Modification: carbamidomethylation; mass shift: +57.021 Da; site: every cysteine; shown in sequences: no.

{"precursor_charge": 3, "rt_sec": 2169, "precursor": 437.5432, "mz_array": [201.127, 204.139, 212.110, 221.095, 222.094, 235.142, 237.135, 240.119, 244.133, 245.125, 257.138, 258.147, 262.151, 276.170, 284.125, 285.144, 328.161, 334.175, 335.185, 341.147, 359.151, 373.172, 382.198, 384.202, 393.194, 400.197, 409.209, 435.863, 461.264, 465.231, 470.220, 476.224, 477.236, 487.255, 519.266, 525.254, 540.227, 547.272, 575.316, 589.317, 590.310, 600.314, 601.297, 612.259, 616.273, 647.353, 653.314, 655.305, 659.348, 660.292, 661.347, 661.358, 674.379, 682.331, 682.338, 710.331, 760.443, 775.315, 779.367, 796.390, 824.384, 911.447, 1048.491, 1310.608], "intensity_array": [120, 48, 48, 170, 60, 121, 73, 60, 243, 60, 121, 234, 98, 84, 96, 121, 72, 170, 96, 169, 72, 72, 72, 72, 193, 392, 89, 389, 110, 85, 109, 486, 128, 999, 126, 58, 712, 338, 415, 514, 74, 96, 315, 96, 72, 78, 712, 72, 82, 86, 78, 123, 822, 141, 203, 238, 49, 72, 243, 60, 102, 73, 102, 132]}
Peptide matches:
* YVHFYNPNEK | almost certain, 99%
Mods: none
Molecular formula: C62H83N15O17
Calculated mass: 1309.6091 Da
Precursor mass error: -1.0 ppm
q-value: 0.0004
Observed mass: 1309.608 Da
Order not shown by the fragments: Y1-V2, P7-K10
Peak labels:
m/z 487.255: y4
m/z 400.197: b3
m/z 547.272: b4
m/z 601.297: y5
m/z 244.133: y4^2+
m/z 710.331: b5
m/z 258.147: y2-H2O
m/z 682.338: a5
m/z 341.147: internal-PNE
m/z 235.142: a2
m/z 470.220: y4-NH3
m/z 824.384: b6
m/z 1048.491: y8
m/z 911.447: y7
m/z 373.172: y3-NH3
m/z 382.198: b3-H2O
m/z 245.125: b2-H2O

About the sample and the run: The sample originates from Oncorhynchus mykiss. Conditions of this sample: material: posterior intestinal mucosa; treatment: Yersinia ruckeri biotype 2 (A7959-11) bath exposure; time: 3 days post exposure; extract: FASP tryptic digest. Protease: trypsin. MS instrument: TripleTOF 5600.